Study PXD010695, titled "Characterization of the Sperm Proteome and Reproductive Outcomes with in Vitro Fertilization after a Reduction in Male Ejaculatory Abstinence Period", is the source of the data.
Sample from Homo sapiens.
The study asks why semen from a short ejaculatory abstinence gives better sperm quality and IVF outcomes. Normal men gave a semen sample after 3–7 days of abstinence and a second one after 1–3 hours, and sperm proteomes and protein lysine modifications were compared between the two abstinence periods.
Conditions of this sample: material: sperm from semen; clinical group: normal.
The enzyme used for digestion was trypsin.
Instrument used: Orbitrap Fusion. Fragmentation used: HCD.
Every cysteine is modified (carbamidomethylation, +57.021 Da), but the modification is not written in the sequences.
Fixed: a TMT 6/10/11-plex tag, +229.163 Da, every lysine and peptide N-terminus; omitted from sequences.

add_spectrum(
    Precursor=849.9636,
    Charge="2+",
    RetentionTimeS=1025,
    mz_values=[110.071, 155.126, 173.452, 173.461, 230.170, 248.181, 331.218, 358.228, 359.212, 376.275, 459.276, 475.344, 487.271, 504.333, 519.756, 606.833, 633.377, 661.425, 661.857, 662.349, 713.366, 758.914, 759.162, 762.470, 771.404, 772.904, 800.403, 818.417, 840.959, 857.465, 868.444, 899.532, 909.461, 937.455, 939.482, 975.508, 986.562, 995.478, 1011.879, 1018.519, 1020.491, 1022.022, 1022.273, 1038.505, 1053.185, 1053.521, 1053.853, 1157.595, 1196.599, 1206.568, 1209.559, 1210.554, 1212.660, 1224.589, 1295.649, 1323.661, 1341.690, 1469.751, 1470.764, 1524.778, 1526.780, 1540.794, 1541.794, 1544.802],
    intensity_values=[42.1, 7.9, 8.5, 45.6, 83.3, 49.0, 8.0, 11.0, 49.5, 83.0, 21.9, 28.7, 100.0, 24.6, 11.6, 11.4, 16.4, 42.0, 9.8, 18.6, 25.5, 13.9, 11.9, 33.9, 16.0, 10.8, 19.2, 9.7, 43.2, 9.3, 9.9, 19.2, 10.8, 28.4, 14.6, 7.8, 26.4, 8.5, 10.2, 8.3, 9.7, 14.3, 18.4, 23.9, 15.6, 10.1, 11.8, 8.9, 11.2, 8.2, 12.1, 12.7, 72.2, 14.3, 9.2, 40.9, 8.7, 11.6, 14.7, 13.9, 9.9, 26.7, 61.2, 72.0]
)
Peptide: EQPESHTWVK [confident, 99%]
Modified residues: only the fixed ones | Chemical formula: C71[13C]8H121N17[15N]2O22 | Precursor mass error: -1.0 ppm | Share of listed intensity explained: 58% | Bond coverage: 8 of 9 | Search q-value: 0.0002 | Measured neutral mass: 1697.913 Da | Residues the ladder does not order: P3-E4
Peak annotations:
- 110.071: imm H
- 230.170: tag ion
- 331.218: a1
- 359.212: b1
- 376.275: y1
- 459.276: a2
- 475.344: y2
- 487.271: b2
- 519.756: b7²⁺
- 606.833: y8²⁺
- 661.425: y3
- 661.857: y9-H2O²⁺
- 662.349: y9-NH3²⁺
- 713.366: b4
- 762.470: y4
- 800.403: b5
- 840.959: precursor-H2O²⁺
- 899.532: y5
- 909.461: a6
- 937.455: b6
- 986.562: y6
- 1020.491: b7-H2O
- 1038.505: b7
- 1206.568: b8-H2O
- 1212.660: y8
- 1224.589: b8
- 1323.661: b9